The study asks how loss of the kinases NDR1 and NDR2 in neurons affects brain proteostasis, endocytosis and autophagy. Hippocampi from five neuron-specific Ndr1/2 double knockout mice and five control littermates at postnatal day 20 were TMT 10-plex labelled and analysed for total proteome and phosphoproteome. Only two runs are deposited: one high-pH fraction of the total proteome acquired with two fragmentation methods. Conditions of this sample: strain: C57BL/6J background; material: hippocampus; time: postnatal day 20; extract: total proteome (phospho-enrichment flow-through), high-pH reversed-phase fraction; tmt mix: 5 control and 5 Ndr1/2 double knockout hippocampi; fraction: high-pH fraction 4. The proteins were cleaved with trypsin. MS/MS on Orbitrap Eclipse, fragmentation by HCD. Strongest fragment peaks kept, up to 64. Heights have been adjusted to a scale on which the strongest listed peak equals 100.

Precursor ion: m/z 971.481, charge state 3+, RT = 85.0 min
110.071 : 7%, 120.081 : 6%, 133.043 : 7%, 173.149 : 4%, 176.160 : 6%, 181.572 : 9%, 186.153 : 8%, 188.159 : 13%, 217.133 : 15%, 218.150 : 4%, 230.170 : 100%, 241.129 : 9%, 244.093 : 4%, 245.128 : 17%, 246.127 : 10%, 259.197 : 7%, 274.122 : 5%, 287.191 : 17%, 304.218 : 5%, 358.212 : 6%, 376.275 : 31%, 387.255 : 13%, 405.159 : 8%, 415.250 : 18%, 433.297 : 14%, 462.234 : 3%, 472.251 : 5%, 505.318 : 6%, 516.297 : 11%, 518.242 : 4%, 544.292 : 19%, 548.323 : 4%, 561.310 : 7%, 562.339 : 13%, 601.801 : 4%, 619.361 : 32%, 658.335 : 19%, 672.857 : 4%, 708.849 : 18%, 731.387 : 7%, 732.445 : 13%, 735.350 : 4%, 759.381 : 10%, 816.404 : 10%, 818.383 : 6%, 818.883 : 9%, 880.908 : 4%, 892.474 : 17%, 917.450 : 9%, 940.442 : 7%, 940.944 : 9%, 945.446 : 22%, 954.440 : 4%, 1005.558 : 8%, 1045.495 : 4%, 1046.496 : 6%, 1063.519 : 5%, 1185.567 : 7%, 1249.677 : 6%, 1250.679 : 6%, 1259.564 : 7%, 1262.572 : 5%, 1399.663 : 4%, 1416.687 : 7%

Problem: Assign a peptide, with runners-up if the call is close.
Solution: {"(+229.16)-GQENTGETRVDSC(+57.02)PFIC(+57.02)LGGEK(+229.16)": "very high, 99%"}

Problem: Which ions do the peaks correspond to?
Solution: immonium F at 120.081; immonium C(cam) at 133.043; int PF-28 at 217.133; cleaved tag at 230.170; int EN at 244.093; int PF at 245.128; int IC(+57.02)-28 at 246.127; a1 at 259.197; int IC(+57.02) at 274.122; b1 at 287.191; y5-17(2+) at 358.212; y1 at 376.275; a2 at 387.255; int C(+57.02)PF at 405.159; b2 at 415.250; int TRVD at 472.251; y2 at 505.318; a3 at 516.297; int C(+57.02)PFI at 518.242; b3 at 544.292; y3 at 562.339; b9(2+) at 601.801; y4 at 619.361; b4 at 658.335; b11(2+) at 708.849; a5 at 731.387; y5 at 732.445; b5 at 759.381; b6 at 816.404; b14(2+) at 880.908; y6 at 892.474; a7 at 917.450; b7 at 945.446; b15(2+) at 954.440; y7 at 1005.558; b8 at 1046.496; b9-17 at 1185.567; y9 at 1249.677; y9 13C at 1250.679; b11-17 at 1399.663; b11 at 1416.687

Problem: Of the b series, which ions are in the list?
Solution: b1, b2, b3, b4, b5, b6, b7, b8, b9, b11, b14 and b15.